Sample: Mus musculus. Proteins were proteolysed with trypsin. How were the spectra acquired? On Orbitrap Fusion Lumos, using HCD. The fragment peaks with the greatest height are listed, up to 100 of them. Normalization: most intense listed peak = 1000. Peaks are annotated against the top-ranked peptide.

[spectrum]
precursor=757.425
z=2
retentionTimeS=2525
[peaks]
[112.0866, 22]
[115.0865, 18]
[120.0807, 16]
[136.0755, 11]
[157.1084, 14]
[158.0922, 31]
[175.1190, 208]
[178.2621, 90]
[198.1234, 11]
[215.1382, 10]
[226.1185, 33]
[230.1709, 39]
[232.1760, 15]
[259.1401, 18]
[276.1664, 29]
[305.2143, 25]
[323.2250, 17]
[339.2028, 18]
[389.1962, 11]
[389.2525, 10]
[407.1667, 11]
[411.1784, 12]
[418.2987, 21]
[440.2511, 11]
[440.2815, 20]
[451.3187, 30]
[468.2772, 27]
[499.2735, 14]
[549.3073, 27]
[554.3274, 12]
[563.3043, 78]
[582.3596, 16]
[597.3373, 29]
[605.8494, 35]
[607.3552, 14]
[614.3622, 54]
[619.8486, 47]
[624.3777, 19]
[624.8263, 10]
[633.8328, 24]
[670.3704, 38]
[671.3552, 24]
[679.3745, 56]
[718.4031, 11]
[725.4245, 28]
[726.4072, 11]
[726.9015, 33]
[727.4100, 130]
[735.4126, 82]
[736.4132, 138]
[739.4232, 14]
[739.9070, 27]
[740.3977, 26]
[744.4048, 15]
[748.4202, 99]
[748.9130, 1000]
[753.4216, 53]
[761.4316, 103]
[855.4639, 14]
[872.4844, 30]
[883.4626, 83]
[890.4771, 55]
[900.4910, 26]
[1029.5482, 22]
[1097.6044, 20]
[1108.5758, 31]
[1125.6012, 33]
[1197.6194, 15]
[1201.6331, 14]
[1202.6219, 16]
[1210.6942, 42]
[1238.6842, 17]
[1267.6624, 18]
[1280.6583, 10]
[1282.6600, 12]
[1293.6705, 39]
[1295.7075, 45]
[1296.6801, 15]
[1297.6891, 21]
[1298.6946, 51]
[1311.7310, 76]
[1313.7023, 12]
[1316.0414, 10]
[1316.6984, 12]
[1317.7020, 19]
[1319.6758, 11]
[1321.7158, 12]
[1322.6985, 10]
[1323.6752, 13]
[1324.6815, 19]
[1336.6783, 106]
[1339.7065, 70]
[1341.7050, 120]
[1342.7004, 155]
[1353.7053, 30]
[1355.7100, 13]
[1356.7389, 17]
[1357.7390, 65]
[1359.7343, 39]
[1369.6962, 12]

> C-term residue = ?
Arginine [R].

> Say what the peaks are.
175.1190 [y1], 276.1664 [y2], 389.2525 [y3], 614.3622 [y5], 761.4316 [y6], 890.4771 [y7], 468.2772 [b1], 624.3777 [b2], 753.4216 [b3], 900.4910 [b4], 499.2735 [b5(2+)], 1125.6012 [b6], 563.3043 [b6(2+)], 1238.6842 [b7], 619.8486 [b7(2+)], 670.3704 [b8(2+)], 157.1084 [y1-H2O], 158.0922 [y1-NH3], 259.1401 [y2-NH3], 597.3373 [y5-NH3], 744.4048 [y6-NH3], 1029.5482 [y8-NH3], 607.3552 [b2-NH3], 735.4126 [b3-H2O], 883.4626 [b4-NH3], 1108.5758 [b6-NH3], 1321.7158 [b8-H2O], 1322.6985 [b8-NH3], 440.2815 [a1], 725.4245 [a3], 1097.6044 [a6], 1210.6942 [a7], 748.4202 [parent-H2O(2+)], 748.9130 [parent-NH3(2+)], 198.1234 [PQ-CO internal], 215.1382 [LT internal], 226.1185 [PQ internal], 339.2028 [PQL internal], 440.2511 [PQLT internal], 112.0866 [immonium R-NH3], 120.0807 [immonium F], 136.0755 [immonium Y], 305.2143 [cleaved tag]

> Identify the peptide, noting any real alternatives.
{"[+304.2071]-YREFPQLTR": "very strong"}

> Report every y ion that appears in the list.
y1, y2, y3, y5, y6 and y7.

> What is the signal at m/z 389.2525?
m/z 389.2525 is y3: the last 3 residues (LTR), charge 1+.